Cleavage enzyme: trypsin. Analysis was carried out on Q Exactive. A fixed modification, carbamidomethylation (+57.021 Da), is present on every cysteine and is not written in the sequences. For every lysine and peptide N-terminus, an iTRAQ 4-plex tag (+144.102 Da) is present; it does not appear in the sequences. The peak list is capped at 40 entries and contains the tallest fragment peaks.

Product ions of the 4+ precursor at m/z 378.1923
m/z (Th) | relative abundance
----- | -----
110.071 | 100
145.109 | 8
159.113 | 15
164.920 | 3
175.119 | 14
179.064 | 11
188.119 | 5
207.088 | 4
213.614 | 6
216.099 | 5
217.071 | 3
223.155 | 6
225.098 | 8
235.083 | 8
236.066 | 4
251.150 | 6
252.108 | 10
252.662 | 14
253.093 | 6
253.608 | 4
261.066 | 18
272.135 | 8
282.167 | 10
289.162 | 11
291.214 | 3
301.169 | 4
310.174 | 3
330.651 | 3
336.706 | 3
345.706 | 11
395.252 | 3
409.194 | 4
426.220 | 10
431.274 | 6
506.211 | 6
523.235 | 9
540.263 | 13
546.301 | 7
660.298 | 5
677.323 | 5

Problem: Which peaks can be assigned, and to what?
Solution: 110.07 imm(H), 145.11 cleaved tag, 175.12 y1, 207.09 HS-H2O internal, 213.61 y3++, 223.16 LH-CO internal, 225.10 HS internal, 251.15 LH internal, 252.11 HN internal, 253.09 DH internal, 272.14 y2-NH3, 282.17 b1, 289.16 y2, 301.17 b4-H2O++, 310.17 b4++, 330.65 y5-NH3++, 395.25 b2, 409.19 y3-NH3, 426.22 y3, 523.24 y4-NH3, 540.26 y4, 660.30 y5-NH3, 677.32 y5

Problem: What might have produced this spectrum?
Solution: HLHSVDHNHNR
Probability: 0.99
Other possibilities: none close

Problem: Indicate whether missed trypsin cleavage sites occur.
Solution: Missed cleavages: none.

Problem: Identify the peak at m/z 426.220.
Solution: m/z 426.220: y3, the last 3 residues (HNR), charge 1+.

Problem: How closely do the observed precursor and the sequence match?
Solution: Calculated m/z 378.1939 implies an error of -4.4 ppm.

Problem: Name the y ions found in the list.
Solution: y1, y2, y3, y4 and y5.